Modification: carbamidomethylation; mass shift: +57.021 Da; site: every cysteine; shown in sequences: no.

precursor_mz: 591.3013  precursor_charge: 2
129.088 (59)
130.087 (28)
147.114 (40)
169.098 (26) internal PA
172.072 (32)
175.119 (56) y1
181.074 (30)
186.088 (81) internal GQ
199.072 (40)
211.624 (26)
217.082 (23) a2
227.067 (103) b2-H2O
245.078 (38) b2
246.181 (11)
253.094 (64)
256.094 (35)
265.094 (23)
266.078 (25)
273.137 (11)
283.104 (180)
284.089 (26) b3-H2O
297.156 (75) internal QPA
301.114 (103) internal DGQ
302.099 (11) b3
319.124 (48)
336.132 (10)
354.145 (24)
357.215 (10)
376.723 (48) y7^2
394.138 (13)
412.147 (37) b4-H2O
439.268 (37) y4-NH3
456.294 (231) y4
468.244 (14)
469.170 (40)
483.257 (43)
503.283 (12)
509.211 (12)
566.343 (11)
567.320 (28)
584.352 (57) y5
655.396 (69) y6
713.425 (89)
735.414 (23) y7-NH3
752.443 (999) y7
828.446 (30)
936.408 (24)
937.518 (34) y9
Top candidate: EDGQPAQPAIR (99%)
Elemental formula: C49H80N16O18
Precursor error: +3.7 ppm
Cleavages seen: 7 of 10
Measured neutral mass: 1180.588 Da
Order taken from the database: E1-D2, P8-I10
Likely interfering peptide: SEHDPIEQVK, 2+, precursor 591.29. Ions: y1 = 147.114, y2 = 246.181, b4 = 469.170, y4 = 503.283, y6 = 713.425, y7 = 828.446, b8 = 936.408

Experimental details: Species sampled: Brucella abortus. Experimental condition: strain: 104-M; material: cells. Digestion protease: trypsin. These spectra were measured on Q Exactive.